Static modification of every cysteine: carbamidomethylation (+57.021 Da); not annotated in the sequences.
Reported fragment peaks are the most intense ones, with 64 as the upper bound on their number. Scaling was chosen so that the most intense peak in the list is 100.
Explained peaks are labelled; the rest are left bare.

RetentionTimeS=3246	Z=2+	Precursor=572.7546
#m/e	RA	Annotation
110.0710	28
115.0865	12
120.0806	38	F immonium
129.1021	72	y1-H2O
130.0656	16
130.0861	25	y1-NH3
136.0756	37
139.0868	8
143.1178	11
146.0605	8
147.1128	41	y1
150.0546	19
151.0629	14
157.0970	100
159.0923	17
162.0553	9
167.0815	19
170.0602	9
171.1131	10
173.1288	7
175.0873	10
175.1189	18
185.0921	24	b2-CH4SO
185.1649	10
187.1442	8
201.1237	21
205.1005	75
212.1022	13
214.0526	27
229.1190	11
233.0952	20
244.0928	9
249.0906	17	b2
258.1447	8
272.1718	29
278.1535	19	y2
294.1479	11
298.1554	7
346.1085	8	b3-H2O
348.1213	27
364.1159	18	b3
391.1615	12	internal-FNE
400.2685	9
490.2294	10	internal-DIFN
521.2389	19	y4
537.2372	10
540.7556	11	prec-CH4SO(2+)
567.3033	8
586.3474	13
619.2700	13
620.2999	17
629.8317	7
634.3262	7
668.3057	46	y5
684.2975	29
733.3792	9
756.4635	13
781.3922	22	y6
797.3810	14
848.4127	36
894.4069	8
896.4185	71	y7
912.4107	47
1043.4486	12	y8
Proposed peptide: TM[Oxidation]DIFNEMK
Confidence: moderate
Runners-up: TMDIFNEM[Oxidation]K (very low)
Positional isomers that this scan does not fully resolve.
Organism: Mus musculus
Precursor neutral mass: 1143.495 Da

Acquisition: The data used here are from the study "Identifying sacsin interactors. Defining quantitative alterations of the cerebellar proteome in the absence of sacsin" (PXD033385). Species listed for the study: Homo sapiens and Mus musculus. Sample conditions: strain: C57BL/6; material: cerebellum; genotype: wild type; extract: whole tissue lysate (8 M urea); method: Orbitrap Exploris 480. Protease for the digest: trypsin. MS2 fragmentation method: HCD.